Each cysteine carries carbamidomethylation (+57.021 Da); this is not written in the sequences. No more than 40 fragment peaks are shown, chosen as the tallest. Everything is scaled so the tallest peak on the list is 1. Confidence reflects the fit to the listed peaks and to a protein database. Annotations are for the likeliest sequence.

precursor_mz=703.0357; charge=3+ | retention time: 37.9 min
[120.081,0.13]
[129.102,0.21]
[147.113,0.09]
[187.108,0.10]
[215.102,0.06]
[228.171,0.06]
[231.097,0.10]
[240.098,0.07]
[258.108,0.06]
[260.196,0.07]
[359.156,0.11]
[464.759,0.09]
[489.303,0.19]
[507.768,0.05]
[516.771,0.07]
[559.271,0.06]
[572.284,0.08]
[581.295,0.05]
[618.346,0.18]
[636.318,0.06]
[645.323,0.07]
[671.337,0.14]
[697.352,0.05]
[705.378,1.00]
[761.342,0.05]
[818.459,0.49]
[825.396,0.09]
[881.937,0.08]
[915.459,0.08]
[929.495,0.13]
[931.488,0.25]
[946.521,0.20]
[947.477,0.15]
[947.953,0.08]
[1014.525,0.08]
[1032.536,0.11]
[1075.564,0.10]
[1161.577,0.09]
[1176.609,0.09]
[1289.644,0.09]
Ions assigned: {"147.113": "y1 +K", "260.196": "y2 +I", "489.303": "y4 +TQ", "618.346": "y5 +E", "705.378": "y6 +S", "818.459": "y7 +L", "946.521": "y8 +Q", "1075.564": "y9 +E", "1176.609": "y10 +T", "228.171": "b2 +VK", "671.337": "b6", "931.488": "b8 +FL", "1032.536": "b9 +T", "516.771": "b9(2+)", "1161.577": "b10 +E", "581.295": "b10(2+)", "1289.644": "b11 +Q", "645.323": "b11(2+)", "129.102": "y1-H2O", "929.495": "y8-NH3", "464.759": "y8-H2O(2+)", "1014.525": "b9-H2O", "507.768": "b9-H2O(2+)", "572.284": "b10-H2O(2+)", "636.318": "b11-H2O(2+)", "231.097": "TE internal", "240.098": "EQ-H2O internal", "258.108": "EQ internal", "359.156": "TEQ internal", "120.081": "imm. F"}
Proposed peptide: VKAENEFLTEQLSETQIK [confident]
Mods: none | Calculated monoisotopic mass: 2106.0845 Da | Mass error: +0.4 ppm | Explained intensity: 85% | Backbone bonds with an ion: 11 of 17

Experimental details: Conditions of this sample: run type: standard. The fragments were produced by HCD. Material: synthetic peptides.